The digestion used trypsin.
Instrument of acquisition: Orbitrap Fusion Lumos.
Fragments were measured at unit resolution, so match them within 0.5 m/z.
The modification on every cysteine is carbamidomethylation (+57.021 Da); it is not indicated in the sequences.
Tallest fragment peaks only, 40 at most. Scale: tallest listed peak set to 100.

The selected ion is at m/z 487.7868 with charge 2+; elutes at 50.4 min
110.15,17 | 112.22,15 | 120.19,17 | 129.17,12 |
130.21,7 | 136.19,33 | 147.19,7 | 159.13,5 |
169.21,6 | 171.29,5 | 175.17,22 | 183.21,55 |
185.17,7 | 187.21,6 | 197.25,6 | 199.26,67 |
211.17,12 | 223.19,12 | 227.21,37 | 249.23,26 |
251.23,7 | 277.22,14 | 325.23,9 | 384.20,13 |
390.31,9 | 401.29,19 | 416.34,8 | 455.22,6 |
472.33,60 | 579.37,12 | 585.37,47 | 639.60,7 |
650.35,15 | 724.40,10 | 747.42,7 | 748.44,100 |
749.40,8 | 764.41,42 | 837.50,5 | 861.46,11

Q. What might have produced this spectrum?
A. LLYIAPER - very strong

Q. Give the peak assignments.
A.
ion	m/z
Imm-Y	136.19
y1	175.17
a2	199.26
b2	227.21
y3-NH3	384.20
b3	390.31
y3	401.29
y4-NH3	455.22
y4	472.33
y5	585.37
y6	748.44
y6 isotope	749.40
y7	861.46

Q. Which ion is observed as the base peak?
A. mz=748.44; ion=y6; description=the last 6 residues (YIAPER), charge 1+

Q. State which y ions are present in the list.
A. y1, y3, y4, y5, y6 and y7.

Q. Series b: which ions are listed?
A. b2 and b3.

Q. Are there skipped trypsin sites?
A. No missed cleavages.